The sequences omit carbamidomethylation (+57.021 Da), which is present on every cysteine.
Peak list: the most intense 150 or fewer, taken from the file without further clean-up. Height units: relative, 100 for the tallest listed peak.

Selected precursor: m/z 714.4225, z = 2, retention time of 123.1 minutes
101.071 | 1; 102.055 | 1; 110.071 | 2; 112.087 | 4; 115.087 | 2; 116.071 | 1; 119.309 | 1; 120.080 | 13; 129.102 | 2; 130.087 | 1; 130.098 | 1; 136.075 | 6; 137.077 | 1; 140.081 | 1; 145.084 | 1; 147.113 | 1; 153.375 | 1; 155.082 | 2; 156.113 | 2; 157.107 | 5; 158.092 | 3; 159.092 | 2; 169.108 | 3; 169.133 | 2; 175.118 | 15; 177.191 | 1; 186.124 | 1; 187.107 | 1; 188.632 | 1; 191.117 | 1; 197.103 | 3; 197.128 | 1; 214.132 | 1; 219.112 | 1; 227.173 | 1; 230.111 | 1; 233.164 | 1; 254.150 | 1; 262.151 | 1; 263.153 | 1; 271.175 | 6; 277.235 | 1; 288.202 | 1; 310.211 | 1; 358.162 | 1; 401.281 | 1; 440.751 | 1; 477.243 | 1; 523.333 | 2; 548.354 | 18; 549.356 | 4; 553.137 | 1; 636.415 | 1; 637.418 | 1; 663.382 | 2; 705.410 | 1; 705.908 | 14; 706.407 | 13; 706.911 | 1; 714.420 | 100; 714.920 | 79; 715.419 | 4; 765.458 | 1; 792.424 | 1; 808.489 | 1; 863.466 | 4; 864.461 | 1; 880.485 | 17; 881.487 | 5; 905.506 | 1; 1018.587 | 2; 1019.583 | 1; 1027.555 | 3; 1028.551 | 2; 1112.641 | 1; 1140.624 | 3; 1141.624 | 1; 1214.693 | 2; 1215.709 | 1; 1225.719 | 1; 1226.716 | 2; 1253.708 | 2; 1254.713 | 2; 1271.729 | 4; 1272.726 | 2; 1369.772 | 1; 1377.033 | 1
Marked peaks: 175.118 (y_1 +R) | 288.202 (y_2 +L) | 401.281 (y_3 +I) | 548.354 (y_4 +F) | 663.382 (y_5 +D) | 792.424 (y_6 +E) | 905.506 (y_7 +L) | 1018.587 (y_8 +L) | 1214.693 (y_10 +PV) | 1271.729 (y_11 +G) | 214.132 (b_2 +RG) | 523.333 (b_5 +PVL) | 636.415 (b_6 +L) | 765.458 (b_7 +E) | 880.485 (b_8 +D) | 440.751 (b_8^2+) | 1027.555 (b_9 +F) | 1140.624 (b_10 +I) | 1253.708 (b_11 +L) | 157.107 (y_1-18) | 158.092 (y_1-17) | 271.175 (y_2-17) | 197.103 (b_2-17) | 863.466 (b_8-17) | 1112.641 (a_10) | 1225.719 (a_11) | 705.410 (p-18^2+) | 705.908 (p-17^2+) | 714.420 (p^2+) | 155.082 (internal-GP) | 169.133 (internal-PV-28) | 197.128 (internal-PV) | 227.173 (internal-LL) | 254.150 (internal-GPV) | 310.211 (internal-PVL) | 358.162 (internal-LED) | 102.055 (imm(E)) | 112.087 (imm(R-17)) | 120.080 (imm(F)) | 549.356 (y_4 M+1) | 637.418 (b_6 M+1) | 706.407 (p-17^2+ M+1) | 706.911 (p-17^2+ M+2) | 714.920 (p^2+ M+1) | 715.419 (p^2+ M+2) | 881.487 (b_8 M+1) | 1019.583 (y_8 M+1) | 1028.551 (b_9 M+1) | 1141.624 (b_10 M+1) | 1226.716 (a_11 M+1) | 1254.713 (b_11 M+1) | 1272.726 (y_11 M+1)
Hits:
#1 RGPVLLEDFILR (99%)
Modifications: none
Elemental formula: C66H110N18O17
Theoretical neutral mass: 1426.8296 Da
Error: +0.6 ppm
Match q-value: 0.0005

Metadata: The proteins had been digested by trypsin. Instrument: Q Exactive (fragmentation by HCD).